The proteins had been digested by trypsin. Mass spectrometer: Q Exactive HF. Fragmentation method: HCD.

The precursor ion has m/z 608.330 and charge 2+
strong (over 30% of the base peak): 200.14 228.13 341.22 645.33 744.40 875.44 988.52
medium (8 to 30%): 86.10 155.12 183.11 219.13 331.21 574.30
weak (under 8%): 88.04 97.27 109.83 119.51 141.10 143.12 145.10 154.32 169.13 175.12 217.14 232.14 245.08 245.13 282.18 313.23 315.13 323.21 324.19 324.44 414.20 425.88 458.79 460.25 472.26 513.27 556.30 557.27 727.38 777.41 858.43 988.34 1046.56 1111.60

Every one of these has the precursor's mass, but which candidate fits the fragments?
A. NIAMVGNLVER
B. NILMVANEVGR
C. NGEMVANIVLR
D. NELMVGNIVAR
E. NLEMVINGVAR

It is B, NILMVANEVGR.

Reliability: almost certain
Interpreted peaks: {"y1 +R": 175.12, "y2 +G": 232.14, "y3 +V": 331.21, "y4 +E": 460.25, "y5 +N": 574.30, "y6 +A": 645.33, "y7 +V": 744.40, "y8 +M": 875.44, "y9 +L": 988.52, "b2 +NI": 228.13, "b3 +L": 341.22, "b4 +M": 472.26, "y5-NH3": 557.27, "b3-H2O": 323.21, "b3-NH3": 324.19, "a2": 200.14, "a3": 313.23, "int. LM-CO": 217.14, "int. LM": 245.13, "int. ANE": 315.13, "int. VANE": 414.20, "imm L/I": 86.10}